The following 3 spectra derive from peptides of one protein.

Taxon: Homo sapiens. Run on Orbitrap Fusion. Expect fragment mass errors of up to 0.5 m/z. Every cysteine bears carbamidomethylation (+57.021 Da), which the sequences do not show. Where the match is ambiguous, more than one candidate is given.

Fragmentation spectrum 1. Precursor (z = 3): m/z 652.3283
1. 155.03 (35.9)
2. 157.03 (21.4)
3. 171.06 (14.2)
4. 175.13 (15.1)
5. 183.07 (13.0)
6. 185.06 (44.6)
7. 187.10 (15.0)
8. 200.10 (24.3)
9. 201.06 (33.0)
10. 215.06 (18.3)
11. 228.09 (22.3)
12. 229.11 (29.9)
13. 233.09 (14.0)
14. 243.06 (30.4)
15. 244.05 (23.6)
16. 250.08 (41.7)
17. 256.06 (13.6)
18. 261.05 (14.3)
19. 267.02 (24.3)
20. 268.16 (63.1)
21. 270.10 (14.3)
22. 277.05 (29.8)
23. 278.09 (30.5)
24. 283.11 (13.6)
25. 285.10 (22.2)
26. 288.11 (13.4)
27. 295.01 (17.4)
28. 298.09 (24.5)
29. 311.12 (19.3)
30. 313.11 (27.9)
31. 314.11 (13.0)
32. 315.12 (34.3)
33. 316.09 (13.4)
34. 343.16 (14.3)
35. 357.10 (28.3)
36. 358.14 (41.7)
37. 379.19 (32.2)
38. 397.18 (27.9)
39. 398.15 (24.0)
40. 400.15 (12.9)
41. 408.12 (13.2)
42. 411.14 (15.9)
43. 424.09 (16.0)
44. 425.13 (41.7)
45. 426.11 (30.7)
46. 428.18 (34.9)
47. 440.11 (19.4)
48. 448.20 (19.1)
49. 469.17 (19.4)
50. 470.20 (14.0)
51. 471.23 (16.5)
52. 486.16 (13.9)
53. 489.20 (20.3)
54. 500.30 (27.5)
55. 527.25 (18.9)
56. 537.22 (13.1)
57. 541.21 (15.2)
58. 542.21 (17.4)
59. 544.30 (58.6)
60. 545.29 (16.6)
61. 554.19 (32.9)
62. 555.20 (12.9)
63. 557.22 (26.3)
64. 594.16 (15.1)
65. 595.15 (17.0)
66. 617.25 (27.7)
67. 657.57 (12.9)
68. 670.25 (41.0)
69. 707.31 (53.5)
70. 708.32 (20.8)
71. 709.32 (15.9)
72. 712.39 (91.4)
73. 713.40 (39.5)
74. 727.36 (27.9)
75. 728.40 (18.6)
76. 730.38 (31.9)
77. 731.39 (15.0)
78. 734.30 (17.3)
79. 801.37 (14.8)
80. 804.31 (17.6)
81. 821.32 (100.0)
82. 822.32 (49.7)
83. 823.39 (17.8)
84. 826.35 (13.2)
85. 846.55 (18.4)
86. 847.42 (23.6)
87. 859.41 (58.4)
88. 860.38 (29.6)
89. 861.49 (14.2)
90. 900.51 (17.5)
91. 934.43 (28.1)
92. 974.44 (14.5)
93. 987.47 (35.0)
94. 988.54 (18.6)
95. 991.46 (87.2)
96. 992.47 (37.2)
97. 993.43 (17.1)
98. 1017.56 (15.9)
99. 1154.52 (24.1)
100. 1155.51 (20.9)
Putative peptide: IAQDLEMYGINYFEIK[Label:13C(6)15N(2)], 99%
Assignments: 155.03 y1+ | 185.06 b2+ | 250.08 y2-H2O+ | 268.16 y2+ | 285.10 a3+ | 313.11 b3+ | 397.18 y3+ | 400.15 a4+ | 411.14 b4-NH3+ or y6++ | 428.18 b4+ | 527.25 y4-NH3+ | 541.21 b5+ | 544.30 y4+ | 545.29 y4+ iso1 | 670.25 b6+ | 707.31 y5+ | 708.32 y5+ iso1 | 801.37 b7+ | 804.31 y6-NH3+ | 821.32 y6+ | 822.32 y6+ iso1 | 934.43 y7+ | 991.46 y8+ | 992.47 y8+ iso1 | 1154.52 y9+ | 1155.51 y9+ iso1

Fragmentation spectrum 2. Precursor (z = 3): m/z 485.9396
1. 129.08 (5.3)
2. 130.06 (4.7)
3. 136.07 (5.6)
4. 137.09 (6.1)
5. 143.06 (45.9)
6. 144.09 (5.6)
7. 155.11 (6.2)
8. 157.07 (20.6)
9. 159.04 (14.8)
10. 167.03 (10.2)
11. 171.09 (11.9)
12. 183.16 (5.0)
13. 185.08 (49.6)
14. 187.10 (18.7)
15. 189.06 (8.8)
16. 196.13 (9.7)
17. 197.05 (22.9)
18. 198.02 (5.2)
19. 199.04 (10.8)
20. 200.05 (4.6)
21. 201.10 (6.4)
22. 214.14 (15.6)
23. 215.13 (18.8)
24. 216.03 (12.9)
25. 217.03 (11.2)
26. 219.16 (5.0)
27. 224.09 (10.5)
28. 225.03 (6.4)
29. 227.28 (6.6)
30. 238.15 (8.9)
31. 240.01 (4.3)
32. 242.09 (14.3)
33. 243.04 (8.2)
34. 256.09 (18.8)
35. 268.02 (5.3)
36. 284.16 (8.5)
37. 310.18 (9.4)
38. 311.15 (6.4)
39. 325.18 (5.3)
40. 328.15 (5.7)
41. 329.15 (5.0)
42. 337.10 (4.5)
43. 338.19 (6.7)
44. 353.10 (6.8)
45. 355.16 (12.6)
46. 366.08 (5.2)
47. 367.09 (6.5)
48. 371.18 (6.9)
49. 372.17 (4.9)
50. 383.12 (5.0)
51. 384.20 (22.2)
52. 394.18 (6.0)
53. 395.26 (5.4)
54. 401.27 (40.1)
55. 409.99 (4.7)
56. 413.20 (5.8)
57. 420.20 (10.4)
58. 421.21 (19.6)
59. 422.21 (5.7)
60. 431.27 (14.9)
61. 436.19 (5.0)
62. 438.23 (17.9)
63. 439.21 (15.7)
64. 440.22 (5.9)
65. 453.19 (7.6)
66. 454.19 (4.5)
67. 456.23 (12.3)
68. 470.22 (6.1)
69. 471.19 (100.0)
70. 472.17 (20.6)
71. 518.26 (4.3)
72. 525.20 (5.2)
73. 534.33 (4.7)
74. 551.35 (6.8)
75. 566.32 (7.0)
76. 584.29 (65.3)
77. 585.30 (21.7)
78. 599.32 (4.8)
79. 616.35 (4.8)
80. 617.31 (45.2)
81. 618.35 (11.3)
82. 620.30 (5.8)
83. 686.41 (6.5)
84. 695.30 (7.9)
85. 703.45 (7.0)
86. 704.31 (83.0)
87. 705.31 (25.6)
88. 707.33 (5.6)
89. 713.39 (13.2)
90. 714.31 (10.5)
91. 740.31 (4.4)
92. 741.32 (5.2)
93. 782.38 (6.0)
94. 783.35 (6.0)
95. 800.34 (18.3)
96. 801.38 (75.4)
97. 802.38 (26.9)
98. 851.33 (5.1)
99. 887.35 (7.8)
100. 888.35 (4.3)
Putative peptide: QLLTLSSELSQAR[Label:13C(6)15N(4)], 99%
Assignments: 167.03 y1-H2O+ | 185.08 y1+ | 214.14 a2+ | 224.09 b2-H2O+ | 238.15 y2-H2O+ | 242.09 b2+ | 256.09 y2+ | 338.19 b3-NH3+ | 355.16 b3+ | 384.20 y3+ | 438.23 b4-H2O+ | 453.19 y4-H2O+ | 456.23 b4+ | 471.19 y4+ | 472.17 y4+ iso1 | 566.32 y5-H2O+ | 584.29 y5+ | 585.30 y5+ iso1 | 713.39 y6+ | 800.34 y7+ | 887.35 y8+ | 888.35 y8+ iso1

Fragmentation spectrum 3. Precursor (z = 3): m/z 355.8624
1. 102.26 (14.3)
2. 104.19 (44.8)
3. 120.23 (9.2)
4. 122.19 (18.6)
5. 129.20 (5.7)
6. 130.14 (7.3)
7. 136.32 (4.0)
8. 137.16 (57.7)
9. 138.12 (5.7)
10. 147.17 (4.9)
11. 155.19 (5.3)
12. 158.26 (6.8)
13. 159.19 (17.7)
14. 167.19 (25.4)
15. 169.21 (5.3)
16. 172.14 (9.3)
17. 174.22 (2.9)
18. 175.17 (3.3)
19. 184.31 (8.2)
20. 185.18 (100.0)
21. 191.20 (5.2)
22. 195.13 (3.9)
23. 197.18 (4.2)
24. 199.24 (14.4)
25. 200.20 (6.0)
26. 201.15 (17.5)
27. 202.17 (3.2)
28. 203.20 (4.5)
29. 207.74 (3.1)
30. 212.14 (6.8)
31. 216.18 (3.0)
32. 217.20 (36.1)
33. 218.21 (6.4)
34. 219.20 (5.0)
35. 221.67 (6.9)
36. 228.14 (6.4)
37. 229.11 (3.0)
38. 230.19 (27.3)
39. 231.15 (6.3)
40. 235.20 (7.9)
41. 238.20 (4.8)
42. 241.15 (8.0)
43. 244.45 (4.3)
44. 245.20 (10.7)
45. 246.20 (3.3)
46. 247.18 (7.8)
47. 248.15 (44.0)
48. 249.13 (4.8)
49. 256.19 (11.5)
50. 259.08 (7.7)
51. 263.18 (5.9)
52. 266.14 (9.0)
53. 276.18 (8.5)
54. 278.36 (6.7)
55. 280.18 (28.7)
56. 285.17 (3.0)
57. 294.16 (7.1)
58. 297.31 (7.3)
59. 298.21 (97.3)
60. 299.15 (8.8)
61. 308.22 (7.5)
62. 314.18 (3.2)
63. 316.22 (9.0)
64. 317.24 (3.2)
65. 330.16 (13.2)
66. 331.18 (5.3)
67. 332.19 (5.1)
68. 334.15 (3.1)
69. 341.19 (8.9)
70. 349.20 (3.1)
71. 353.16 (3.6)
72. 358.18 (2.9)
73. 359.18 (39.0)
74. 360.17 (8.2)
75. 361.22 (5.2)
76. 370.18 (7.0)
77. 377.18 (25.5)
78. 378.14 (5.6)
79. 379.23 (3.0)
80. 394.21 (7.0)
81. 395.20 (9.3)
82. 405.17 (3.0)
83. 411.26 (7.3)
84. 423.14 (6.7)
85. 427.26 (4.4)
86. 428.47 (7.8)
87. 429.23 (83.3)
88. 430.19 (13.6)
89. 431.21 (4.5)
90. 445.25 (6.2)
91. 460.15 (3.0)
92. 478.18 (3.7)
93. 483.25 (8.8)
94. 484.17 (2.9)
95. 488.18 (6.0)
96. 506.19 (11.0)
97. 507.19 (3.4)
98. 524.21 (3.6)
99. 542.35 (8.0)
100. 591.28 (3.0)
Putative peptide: EK[Label:13C(6)15N(2)]EELMLR[Label:13C(6)15N(4)], 99%
Assignments: 104.19 imm(M) | 167.19 y1-H2O+ | 185.18 y1+ | 248.15 b2-H2O+ | 266.14 b2+ | 280.18 y2-H2O+ | 298.21 y2+ | 377.18 b3-H2O+ | 395.20 b3+ | 429.23 y3+ | 430.19 y3+ iso1 | 524.21 b4+ | 542.35 y4+

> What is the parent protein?
Ezrin (EZR, P15311).

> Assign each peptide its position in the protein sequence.
IAQDLEMYGINYFEIK (194-209), EKEELMLR (343-350), QLLTLSSELSQAR (530-542).

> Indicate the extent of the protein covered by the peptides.
The peptides cover 37 of the 586 residues, i.e. 6%.